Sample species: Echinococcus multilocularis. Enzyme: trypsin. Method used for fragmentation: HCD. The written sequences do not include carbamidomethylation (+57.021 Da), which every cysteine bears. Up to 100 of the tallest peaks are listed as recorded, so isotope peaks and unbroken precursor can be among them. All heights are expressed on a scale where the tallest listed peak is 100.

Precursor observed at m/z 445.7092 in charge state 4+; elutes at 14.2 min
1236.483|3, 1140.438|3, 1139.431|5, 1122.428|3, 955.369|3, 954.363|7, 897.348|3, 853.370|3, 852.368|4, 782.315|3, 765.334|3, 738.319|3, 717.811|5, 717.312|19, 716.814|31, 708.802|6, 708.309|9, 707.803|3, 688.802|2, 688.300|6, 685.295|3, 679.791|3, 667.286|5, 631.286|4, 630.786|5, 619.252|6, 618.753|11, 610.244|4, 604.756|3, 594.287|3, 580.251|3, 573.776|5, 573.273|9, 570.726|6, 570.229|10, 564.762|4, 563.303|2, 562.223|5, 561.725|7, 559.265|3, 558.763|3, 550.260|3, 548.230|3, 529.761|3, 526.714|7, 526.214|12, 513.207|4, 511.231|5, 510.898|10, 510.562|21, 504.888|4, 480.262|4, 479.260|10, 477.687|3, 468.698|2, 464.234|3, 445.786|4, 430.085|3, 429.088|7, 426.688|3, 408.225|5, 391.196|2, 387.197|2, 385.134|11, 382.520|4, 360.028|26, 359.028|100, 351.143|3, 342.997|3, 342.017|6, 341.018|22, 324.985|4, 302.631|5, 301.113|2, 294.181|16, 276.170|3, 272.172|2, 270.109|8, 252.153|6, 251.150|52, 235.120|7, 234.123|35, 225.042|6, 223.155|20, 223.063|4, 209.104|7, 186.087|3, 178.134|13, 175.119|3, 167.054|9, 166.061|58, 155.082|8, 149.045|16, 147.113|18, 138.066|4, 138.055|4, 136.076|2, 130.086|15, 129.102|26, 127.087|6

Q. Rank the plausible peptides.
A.
  IHPGDDSGRHNDANFK - 99%

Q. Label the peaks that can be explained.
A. 147.11 (y1) | 294.18 (y2) | 408.23 (y3) | 479.26 (y4) | 594.29 (y5) | 529.76 (y9++) | 573.27 (y10++) | 382.52 (y10+++) | 630.79 (y11++) | 688.30 (y12++) | 716.81 (y13++) | 765.33 (y14++) | 510.56 (y14+++) | 251.15 (b2) | 129.10 (y1-H2O) | 130.09 (y1-NH3) | 276.17 (y2-H2O) | 391.20 (y3-NH3) | 564.76 (y10-NH3++) | 679.79 (y12-NH3++) | 707.80 (y13-H2O++) | 708.31 (y13-NH3++) | 223.16 (a2) | 270.11 (internal PGD) | 301.11 (internal NDA) | 385.13 (internal PGDD) | 252.15 (b2 isotope) | 480.26 (y4 isotope) | 510.90 (y14+++ isotope) | 511.23 (y14+++ 2nd isotope) | 573.78 (y10++ isotope) | 631.29 (y11++ isotope) | 688.80 (y12++ isotope) | 717.31 (y13++ isotope) | 717.81 (y13++ 2nd isotope)

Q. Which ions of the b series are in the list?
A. b2.

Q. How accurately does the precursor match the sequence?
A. The calculated m/z comes out at 445.7094, for an error of -0.4 ppm.

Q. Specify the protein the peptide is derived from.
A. T-complex protein 1 subunit beta (EmuJ_000702700, A0A068Y3Z8), residues 222 to 237.